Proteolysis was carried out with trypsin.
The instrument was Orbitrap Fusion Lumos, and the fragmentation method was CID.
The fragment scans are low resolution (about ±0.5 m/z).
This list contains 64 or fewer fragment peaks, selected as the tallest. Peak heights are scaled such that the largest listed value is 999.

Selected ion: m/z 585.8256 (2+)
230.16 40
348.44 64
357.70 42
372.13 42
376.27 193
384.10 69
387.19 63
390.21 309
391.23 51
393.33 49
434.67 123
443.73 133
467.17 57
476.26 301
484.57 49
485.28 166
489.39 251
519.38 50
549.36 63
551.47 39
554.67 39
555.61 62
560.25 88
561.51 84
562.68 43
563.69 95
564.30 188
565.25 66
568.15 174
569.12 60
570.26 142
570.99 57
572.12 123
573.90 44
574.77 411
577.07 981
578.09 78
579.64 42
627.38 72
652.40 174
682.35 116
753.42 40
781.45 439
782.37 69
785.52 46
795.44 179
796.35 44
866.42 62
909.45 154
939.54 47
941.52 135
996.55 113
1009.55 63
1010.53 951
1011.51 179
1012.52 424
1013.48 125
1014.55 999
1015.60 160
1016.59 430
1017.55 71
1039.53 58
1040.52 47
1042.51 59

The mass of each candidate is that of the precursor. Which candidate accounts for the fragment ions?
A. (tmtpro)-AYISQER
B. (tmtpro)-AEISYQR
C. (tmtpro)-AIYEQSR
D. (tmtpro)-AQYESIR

The answer is C, (tmtpro)-AIYEQSR. b and y ions matched in the spectrum: 5 for A, 3 for B, 10 for C and 4 for D.

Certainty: 99%
Fragment ions: y3 at 390.21, y4 at 519.38, y5 at 682.35, y6 at 795.44, b1 at 376.27, b2 at 489.39, b3 at 652.40, b4 at 781.45, b5 at 909.45, b6 at 996.55, y3-18 at 372.13, a4 at 753.42, parent-18^2+ at 577.07, y3 iso1 at 391.23, b4 iso1 at 782.37, y6 iso1 at 796.35